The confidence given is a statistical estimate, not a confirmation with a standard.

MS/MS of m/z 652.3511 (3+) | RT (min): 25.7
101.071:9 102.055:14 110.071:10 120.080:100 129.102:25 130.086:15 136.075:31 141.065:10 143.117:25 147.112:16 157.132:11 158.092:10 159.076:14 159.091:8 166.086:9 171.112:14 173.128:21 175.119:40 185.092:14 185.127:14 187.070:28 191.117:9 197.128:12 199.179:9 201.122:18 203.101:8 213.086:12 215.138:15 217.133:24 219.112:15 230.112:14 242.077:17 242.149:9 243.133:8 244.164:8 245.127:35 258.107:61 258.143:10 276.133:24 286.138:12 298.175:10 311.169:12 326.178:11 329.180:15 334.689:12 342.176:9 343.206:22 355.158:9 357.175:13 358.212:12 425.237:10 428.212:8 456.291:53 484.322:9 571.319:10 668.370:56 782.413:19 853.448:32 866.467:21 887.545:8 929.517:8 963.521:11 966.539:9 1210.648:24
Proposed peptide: ADAVAFGIPFIANPDLPAR (99%)
Precursor error: +0.1 ppm | Intensity explained: 67% | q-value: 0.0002 | Measured neutral mass: 1954.031 Da | Order not fixed by the main ion series: A1-D2, F6-I8, P9-F10, P17-A18
Peaks accounted for: 120.080 F immonium, 258.107 b3, 668.370 y6, 456.291 y4, 175.119 y1, 245.127 int. PF, 853.448 y8, 187.070 b2, 143.117 int. AV-28, 276.133 int. AFG, 217.133 int. PF-28, 1210.648 y11, 343.206 y3, 782.413 y7, 329.180 a4, 219.112 int. AF, 230.112 a3, 185.092 int. PD-28, 185.127 int. IA, 171.112 int. AV, 159.076 a2, 357.175 b4, 358.212 int. IPF, 213.086 int. PD, 286.138 int. DAV, 334.689 y6^2, 157.132 int. IA-28, 326.178 y3-17, 571.319 y5, 158.092 y1-17, 191.117 int. AF-28, 242.149 int. AVA, 966.539 y9, 428.212 b5

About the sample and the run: The proteins had been digested by trypsin. Fragmentation was carried out by HCD, with Q Exactive HF as the instrument.